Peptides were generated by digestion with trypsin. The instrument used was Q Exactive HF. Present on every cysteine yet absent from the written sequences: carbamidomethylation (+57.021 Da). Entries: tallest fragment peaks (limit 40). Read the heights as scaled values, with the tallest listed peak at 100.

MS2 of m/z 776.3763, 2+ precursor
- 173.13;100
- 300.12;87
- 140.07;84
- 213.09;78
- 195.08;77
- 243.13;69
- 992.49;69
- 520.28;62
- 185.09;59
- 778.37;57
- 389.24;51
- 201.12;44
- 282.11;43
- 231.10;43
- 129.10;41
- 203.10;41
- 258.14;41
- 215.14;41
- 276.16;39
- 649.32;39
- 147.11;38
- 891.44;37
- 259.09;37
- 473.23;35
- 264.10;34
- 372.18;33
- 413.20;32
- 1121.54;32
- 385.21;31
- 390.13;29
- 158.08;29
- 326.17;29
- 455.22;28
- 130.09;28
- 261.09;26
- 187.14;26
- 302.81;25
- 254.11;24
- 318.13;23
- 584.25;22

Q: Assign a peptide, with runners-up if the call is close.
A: ETSLETLEEMLEK
How sure: 0.99

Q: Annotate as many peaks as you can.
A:
129.10 → y1-H2O
130.09 → y1-NH3
147.11 → y1
173.13 → int SL-CO
187.14 → int TL-CO
201.12 → int SL
203.10 → a2
213.09 → b2-H2O
215.14 → int TL
231.10 → b2
243.13 → int LE
258.14 → y2-H2O
259.09 → int EE
261.09 → int EM
276.16 → y2
300.12 → b3-H2O
318.13 → b3
372.18 → int LEE
389.24 → y3
390.13 → int EEM
413.20 → b4-H2O
473.23 → int ETLE
520.28 → y4
649.32 → y5
778.37 → y6
891.44 → y7
992.49 → y8
1121.54 → y9

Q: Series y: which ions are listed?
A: y1, y2, y3, y4, y5, y6, y7, y8 and y9.

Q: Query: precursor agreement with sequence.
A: theoretical_mz=776.3766; error=-0.3 ppm.

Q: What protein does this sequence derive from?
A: DNA-binding protein (hns, B4EXS1, Proteus mirabilis), residues 20 to 32.